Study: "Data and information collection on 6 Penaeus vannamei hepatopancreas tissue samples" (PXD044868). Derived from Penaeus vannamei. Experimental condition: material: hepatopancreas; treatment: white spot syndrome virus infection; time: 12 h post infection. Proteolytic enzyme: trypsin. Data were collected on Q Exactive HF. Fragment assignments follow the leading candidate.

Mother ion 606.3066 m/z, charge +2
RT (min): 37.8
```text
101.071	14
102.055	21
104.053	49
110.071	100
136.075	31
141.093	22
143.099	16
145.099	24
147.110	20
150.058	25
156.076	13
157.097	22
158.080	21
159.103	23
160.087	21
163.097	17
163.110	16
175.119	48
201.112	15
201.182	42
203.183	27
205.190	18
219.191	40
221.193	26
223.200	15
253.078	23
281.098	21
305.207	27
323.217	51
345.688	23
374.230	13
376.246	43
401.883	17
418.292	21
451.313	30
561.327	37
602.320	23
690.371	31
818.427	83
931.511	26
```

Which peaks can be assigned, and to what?
101.071 (immonium Q), 102.055 (immonium E), 104.053 (immonium M), 150.058 (y(1)), 281.098 (y(2)), 376.246 (b(1)), 561.327 (b(3)), 690.371 (b(4)), 818.427 (b(5)), 931.511 (b(6))

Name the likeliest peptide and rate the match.
* (itraq8)-AGQEQLMM (prob. 0.99)